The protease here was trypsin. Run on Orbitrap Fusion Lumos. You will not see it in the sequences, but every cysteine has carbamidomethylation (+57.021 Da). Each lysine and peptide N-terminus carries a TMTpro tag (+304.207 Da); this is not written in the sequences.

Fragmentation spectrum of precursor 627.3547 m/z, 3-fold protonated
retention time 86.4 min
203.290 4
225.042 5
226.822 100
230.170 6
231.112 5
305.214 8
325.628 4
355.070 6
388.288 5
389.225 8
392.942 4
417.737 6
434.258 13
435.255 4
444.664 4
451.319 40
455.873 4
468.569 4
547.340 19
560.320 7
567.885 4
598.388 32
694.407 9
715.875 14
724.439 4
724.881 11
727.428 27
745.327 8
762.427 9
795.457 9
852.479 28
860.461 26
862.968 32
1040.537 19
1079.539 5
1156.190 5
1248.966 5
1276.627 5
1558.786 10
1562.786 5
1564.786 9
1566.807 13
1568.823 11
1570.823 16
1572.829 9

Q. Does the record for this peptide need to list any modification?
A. No modifications to list.

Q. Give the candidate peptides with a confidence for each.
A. EIFTGMGIEFK - almost certain

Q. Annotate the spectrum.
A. 305.214 -> cleaved tag, 434.258 -> b1, 451.319 -> y1, 547.340 -> b2, 598.388 -> y2, 694.407 -> b3, 727.428 -> y3, 795.457 -> b4, 852.479 -> b5, 1040.537 -> b7

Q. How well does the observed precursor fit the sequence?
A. Referenced to the computed m/z of 627.3543, the error is +0.6 ppm.

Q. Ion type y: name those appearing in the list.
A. y1, y2 and y3.